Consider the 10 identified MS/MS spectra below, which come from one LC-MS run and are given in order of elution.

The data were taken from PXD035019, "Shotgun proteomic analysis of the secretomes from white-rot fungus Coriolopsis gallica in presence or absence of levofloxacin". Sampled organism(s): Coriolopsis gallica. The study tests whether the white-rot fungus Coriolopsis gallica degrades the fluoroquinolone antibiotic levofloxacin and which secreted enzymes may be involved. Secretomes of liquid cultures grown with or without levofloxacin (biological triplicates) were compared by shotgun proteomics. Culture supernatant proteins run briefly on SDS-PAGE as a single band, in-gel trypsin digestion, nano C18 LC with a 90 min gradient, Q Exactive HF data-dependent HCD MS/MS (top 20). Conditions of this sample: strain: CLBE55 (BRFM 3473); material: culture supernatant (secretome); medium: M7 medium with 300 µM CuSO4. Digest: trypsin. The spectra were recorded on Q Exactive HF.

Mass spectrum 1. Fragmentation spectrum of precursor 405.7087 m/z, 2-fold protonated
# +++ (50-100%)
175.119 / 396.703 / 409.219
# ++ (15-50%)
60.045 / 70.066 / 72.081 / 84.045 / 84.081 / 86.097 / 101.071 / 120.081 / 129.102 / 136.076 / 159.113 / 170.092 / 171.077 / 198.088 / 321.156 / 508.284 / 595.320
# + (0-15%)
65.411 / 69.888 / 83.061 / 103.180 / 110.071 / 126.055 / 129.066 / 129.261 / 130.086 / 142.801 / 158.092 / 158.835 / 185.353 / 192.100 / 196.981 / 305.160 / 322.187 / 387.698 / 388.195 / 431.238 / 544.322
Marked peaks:
- 175.119: y_1 +R
- 322.187: y_2 +F
- 409.219: y_3 +S
- 508.284: y_4 +V
- 595.320: y_5 +S
- 158.092: y_1-NH3
- 305.160: y_2-NH3
- 198.088: b_2-H2O
- 101.071: a_1
- 396.703: precursor-H2O(2+)
- 60.045: immonium S
- 72.081: immonium V
- 84.045: immonium Q-NH3
- 120.081: immonium F
Leading candidate: QSSVSFR - very likely, 95%
Monoisotopic mass: 809.4032 Da | Bonds covered: 5 of 6 | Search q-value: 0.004

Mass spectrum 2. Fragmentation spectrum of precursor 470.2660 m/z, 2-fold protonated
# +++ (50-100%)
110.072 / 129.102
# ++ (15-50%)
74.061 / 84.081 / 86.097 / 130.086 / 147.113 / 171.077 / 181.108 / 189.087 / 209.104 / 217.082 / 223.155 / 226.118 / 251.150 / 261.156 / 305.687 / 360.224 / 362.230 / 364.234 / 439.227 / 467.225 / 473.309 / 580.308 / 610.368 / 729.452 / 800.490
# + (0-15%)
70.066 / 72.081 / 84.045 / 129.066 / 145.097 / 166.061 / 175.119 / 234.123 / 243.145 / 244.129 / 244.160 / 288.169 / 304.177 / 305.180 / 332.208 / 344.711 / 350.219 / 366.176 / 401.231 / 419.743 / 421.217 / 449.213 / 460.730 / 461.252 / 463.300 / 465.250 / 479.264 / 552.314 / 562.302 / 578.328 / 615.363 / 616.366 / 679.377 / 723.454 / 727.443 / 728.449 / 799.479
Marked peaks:
- 147.113: y_1 +K
- 261.156: y_2 +N
- 360.224: y_3 +V
- 473.309: y_4 +I
- 610.368: y_5 +H
- 305.687: y_5(2+)
- 723.454: y_6 +L
- 362.230: y_6(2+)
- 419.743: y_7(2+) +D
- 217.082: b_2 +TD
- 467.225: b_4 +LH
- 580.308: b_5 +I
- 679.377: b_6 +V
- 129.102: y_1-H2O
- 130.086: y_1-NH3
- 243.145: y_2-H2O
- 244.129: y_2-NH3
- 449.213: b_4-H2O
- 562.302: b_5-H2O
- 74.061: a_1
- 189.087: a_2
- 439.227: a_4
- 552.314: a_5
- 223.155: LH-CO internal
- 251.150: LH internal
- 350.219: HIV internal
- 364.234: LHI internal
- 366.176: DLH internal
- 463.300: LHIV internal
- 479.264: DLHI internal
- 72.081: immonium V
- 84.081: immonium K-NH3
- 86.097: immonium L/I
- 110.072: immonium H
Leading candidate: TDLHIVNK - near certain, 99%
Monoisotopic mass: 938.5185 Da | Bonds covered: 7 of 7 | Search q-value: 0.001

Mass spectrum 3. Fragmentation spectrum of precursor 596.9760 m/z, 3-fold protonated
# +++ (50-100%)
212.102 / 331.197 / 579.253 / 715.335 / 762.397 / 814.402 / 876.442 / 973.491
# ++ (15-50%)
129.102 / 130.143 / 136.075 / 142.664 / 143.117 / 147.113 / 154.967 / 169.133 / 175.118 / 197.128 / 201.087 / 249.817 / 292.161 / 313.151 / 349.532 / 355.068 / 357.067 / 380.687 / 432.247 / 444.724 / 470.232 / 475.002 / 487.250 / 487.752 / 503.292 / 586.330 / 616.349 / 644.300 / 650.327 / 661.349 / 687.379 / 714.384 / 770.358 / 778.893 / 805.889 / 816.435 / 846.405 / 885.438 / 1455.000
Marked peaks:
- 147.113: y_1 +K
- 331.197: y_3 +PS
- 432.247: y_4 +T
- 661.349: y_6 +TQ
- 762.397: y_7 +T
- 876.442: y_8 +N
- 973.491: y_9 +P
- 487.250: y_9(2+)
- 292.161: b_2 +YK
- 616.349: b_6
- 687.379: b_7 +A
- 816.435: b_8 +E
- 129.102: y_1-H2O
- 313.151: PNT internal
- 136.075: immonium Y
- 487.752: y_9(2+)+i
Leading candidate: YKGAPVAEPNTTQTPSK - near certain, 99%
Monoisotopic mass: 1787.9054 Da | Bonds covered: 10 of 16 | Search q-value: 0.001

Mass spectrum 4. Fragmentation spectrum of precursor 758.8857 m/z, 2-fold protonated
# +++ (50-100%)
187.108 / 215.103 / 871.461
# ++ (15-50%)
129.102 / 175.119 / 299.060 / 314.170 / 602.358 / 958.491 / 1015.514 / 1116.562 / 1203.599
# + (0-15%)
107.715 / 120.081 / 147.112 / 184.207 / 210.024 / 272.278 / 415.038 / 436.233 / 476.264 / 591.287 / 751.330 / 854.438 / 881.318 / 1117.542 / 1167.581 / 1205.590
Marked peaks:
- 175.119: y_1 +R
- 602.358: y_5
- 871.461: y_8 +PGD
- 436.233: y_8(2+)
- 958.491: y_9 +S
- 1015.514: y_10 +G
- 1116.562: y_11 +T
- 1203.599: y_12 +S
- 215.103: b_2 +DV
- 314.170: b_3 +V
- 854.438: y_8-NH3
- 187.108: a_2
Leading candidate: DVVSTGSPGDNVTIR - near certain, 99%
Monoisotopic mass: 1515.7529 Da | Bonds covered: 8 of 14 | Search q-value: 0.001

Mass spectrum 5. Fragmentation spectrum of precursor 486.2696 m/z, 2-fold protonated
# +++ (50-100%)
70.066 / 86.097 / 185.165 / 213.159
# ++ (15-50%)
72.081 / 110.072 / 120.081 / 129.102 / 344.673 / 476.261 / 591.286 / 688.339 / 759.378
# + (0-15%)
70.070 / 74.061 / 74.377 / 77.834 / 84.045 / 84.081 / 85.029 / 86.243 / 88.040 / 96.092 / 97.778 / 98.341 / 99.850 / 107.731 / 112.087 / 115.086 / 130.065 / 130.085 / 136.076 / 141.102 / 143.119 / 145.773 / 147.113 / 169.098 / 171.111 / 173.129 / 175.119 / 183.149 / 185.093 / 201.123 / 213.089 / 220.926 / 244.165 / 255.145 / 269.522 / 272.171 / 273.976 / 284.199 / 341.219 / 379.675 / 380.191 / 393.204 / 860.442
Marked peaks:
- 175.119: y_1 +R
- 272.171: y_2 +P
- 476.261: y_4 +GF
- 591.286: y_5 +D
- 688.339: y_6 +P
- 344.673: y_6(2+)
- 759.378: y_7 +A
- 380.191: y_7(2+)
- 213.159: b_2 +VI
- 284.199: b_3 +A
- 255.145: y_2-NH3
- 185.165: a_2
- 141.102: AP-CO internal
- 169.098: AP internal
- 185.093: PD-CO internal
- 213.089: PD internal
- 70.066: immonium P
- 72.081: immonium V
- 86.097: immonium L/I
- 88.040: immonium D
- 112.087: immonium R-NH3
- 120.081: immonium F
Leading candidate: VIAPDGFPR - near certain, 99%
Monoisotopic mass: 970.5236 Da | Bonds covered: 6 of 8 | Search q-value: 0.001

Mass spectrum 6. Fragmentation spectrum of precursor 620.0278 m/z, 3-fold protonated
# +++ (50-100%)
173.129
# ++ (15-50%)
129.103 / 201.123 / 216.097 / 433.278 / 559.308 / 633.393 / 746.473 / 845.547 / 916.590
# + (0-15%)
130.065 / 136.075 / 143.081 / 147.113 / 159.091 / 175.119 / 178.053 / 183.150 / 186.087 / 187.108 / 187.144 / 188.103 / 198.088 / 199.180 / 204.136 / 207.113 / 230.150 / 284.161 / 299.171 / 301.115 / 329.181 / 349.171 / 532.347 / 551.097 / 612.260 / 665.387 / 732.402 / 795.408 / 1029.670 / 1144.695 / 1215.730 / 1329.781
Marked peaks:
- 147.113: y_1 +K
- 204.136: y_2 +G
- 433.278: y_4 +TK
- 532.347: y_5 +V
- 633.393: y_6 +T
- 746.473: y_7 +I
- 845.547: y_8 +V
- 916.590: y_9 +A
- 1029.670: y_10 +L
- 1144.695: y_11 +D
- 1215.730: y_12 +A
- 1329.781: y_13 +N
- 665.387: y_13(2+)
- 201.123: b_2 +SI
- 129.103: y_1-H2O
- 187.108: y_2-NH3
- 173.129: a_2
- 186.087: NA internal
- 188.103: NT-CO internal
- 198.088: NT-H2O internal
- 216.097: NT internal
- 230.150: TK internal
- 299.171: LNA internal
- 301.115: NAD internal
- 329.181: INT internal
Leading candidate: SINTLNADLAVITVTKGK - near certain, 99%
Monoisotopic mass: 1857.0571 Da | Bonds covered: 13 of 17 | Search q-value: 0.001

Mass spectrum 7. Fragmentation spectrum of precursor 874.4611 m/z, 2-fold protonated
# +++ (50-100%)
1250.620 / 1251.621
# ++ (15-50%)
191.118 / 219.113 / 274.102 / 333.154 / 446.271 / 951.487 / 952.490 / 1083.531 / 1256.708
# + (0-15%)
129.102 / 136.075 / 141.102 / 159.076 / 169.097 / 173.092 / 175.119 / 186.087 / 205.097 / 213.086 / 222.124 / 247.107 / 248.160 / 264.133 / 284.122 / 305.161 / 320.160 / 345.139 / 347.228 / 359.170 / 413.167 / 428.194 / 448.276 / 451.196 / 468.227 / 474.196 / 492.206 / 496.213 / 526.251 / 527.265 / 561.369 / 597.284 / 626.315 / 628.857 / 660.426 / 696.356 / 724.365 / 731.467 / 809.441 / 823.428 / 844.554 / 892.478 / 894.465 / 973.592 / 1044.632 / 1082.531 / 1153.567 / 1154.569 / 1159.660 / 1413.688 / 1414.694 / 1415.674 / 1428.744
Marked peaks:
- 248.160: y_2 +TK
- 347.228: y_3 +V
- 448.276: y_4 +T
- 660.426: y_6 +VI
- 731.467: y_7 +A
- 844.554: y_8 +L
- 973.592: y_9 +E
- 1044.632: y_10 +A
- 1159.660: y_11 +D
- 1256.708: y_12 +P
- 628.857: y_12(2+)
- 1428.744: y_14 +GD
- 219.113: b_2 +FA
- 320.160: b_3 +T
- 492.206: b_5 +GD
- 129.102: y_1-H2O
- 359.170: b_4-H2O
- 474.196: b_5-H2O
- 191.118: a_2
- 274.102: TGD internal
- 284.122: PDA internal
- 345.139: ATGD internal
- 413.167: PDAE internal
- 526.251: PDAEL internal
- 597.284: PDAELA internal
Leading candidate: FATGDPDAELAVITVTK - near certain, 99%
Monoisotopic mass: 1746.9040 Da | Bonds covered: 12 of 16 | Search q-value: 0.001

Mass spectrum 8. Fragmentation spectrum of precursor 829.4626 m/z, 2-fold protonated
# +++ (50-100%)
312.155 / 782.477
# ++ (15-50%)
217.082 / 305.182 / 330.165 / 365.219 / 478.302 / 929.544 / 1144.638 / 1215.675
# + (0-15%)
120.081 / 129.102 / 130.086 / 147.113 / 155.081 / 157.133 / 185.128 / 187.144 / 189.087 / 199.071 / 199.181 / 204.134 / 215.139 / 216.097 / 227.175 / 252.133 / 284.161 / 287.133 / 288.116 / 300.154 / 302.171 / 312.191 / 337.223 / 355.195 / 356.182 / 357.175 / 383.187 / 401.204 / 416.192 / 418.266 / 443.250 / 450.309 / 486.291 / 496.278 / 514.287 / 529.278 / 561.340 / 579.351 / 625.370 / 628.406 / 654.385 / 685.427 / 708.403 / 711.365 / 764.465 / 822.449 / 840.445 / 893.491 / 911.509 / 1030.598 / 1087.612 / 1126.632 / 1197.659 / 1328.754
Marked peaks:
- 147.113: y_1 +K
- 204.134: y_2 +G
- 305.182: y_3 +T
- 418.266: y_4 +I
- 628.406: y_6 +PL
- 685.427: y_7 +G
- 782.477: y_8 +P
- 929.544: y_9 +F
- 1030.598: y_10 +T
- 1087.612: y_11 +G
- 1144.638: y_12 +G
- 1215.675: y_13 +A
- 1328.754: y_14 +L
- 217.082: b_2 +DT
- 330.165: b_3 +I
- 443.250: b_4 +L
- 514.287: b_5 +A
- 129.102: y_1-H2O
- 130.086: y_1-NH3
- 764.465: y_8-H2O
- 1126.632: y_12-H2O
- 1197.659: y_13-H2O
- 199.071: b_2-H2O
- 312.155: b_3-H2O
- 496.278: b_5-H2O
- 711.365: b_8-H2O
- 189.087: a_2
- 302.171: a_3
- 486.291: a_5
- 155.081: PG internal
- 157.133: LA-CO internal
- 185.128: LA internal
- 187.144: TI-CO internal
- 199.181: IL-CO internal
- 215.139: TI internal
- 216.097: GGT internal
- 227.175: IL internal
- 252.133: PGP internal
- 287.133: AGGT internal
- 365.219: PGPL internal
- 478.302: PGPLI internal
- 579.351: PGPLIT internal
- 120.081: immonium F
Leading candidate: DTILAGGTFPGPLITGK - near certain, 99%
Monoisotopic mass: 1656.9087 Da | Bonds covered: 14 of 16 | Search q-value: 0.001

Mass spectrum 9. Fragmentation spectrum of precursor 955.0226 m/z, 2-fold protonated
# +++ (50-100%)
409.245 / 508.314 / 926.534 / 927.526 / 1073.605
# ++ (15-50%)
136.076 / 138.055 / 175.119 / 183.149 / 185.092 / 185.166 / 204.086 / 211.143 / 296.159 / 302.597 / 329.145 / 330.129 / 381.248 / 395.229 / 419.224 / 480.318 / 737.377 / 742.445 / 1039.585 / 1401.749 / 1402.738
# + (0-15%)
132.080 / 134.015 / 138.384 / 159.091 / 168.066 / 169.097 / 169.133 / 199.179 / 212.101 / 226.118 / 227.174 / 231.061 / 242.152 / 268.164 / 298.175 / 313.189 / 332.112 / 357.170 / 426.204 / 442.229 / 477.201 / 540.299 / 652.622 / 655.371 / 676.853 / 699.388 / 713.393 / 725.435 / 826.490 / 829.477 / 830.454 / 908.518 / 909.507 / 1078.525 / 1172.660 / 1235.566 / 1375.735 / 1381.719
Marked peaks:
- 419.224: y_4
- 742.445: y_7 +PLI
- 829.477: y_8 +S
- 926.534: y_9 +P
- 1073.605: y_10 +F
- 1172.660: y_11 +V
- 1401.749: y_13 +ND
- 296.159: b_3 +(-17.03)-QAI
- 409.245: b_4 +L
- 508.314: b_5 +V
- 737.377: b_7 +ND
- 725.435: y_7-NH3
- 908.518: y_9-H2O
- 909.507: y_9-NH3
- 268.164: a_3
- 381.248: a_4
- 480.318: a_5
- 183.149: PL-CO internal
- 185.092: PS internal
- 199.179: IL-CO internal
- 211.143: PL internal
- 227.174: IL internal
- 298.175: SPL internal
- 329.145: VND internal
- 395.229: PSPL internal
- 442.229: LVND internal
- 927.526: y_9+i
- 1402.738: y_13+i
Leading candidate: (-17.03)-QAILVNDVFPSPLITGNK - near certain, 99%
Monoisotopic mass: 1908.0357 Da | Bonds covered: 9 of 17 | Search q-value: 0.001

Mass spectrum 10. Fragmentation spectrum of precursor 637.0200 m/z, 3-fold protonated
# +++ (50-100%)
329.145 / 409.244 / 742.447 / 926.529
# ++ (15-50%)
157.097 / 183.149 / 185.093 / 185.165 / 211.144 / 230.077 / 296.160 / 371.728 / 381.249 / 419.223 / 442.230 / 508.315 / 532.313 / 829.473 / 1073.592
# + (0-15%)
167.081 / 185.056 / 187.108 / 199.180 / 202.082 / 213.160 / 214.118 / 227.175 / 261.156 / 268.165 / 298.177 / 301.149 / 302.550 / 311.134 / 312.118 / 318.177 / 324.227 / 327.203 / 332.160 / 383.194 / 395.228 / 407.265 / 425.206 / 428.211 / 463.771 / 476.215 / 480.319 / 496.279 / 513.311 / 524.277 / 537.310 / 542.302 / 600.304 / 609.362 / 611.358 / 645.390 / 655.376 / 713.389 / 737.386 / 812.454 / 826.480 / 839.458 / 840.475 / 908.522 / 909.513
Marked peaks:
- 261.156: y_2 +NK
- 318.177: y_3 +G
- 419.223: y_4 +T
- 532.313: y_5 +I
- 645.390: y_6 +L
- 742.447: y_7 +P
- 371.728: y_7(2+)
- 829.473: y_8 +S
- 926.529: y_9 +P
- 463.771: y_9(2+)
- 1073.592: y_10 +F
- 537.310: y_10(2+)
- 296.160: b_3 +(-17.03)-QAI
- 409.244: b_4 +L
- 508.315: b_5 +V
- 737.386: b_7 +ND
- 301.149: y_3-NH3
- 812.454: y_8-NH3
- 908.522: y_9-H2O
- 909.513: y_9-NH3
- 268.165: a_3
- 381.249: a_4
- 480.319: a_5
- 157.097: PS-CO internal
- 167.081: PS-H2O internal
- 183.149: PL-CO internal
- 185.093: PS internal
- 185.165: LV-CO internal
- 199.180: IL-CO internal
- 202.082: ND-CO internal
- 211.144: PL internal
- 213.160: LV internal
- 214.118: VN internal
- 227.175: IL internal
- 230.077: ND internal
- 298.177: SPL internal
- 324.227: PLI internal
- 327.203: LVN internal
- 329.145: VND internal
- 332.160: FPS internal
- 395.228: PSPL internal
- 428.211: VNDV internal
- 442.230: LVND internal
- 476.215: NDVF internal
- 609.362: PSPLIT internal
Leading candidate: (-17.03)-QAILVNDVFPSPLITGNK - near certain, 99%
Monoisotopic mass: 1908.0357 Da | Bonds covered: 13 of 17 | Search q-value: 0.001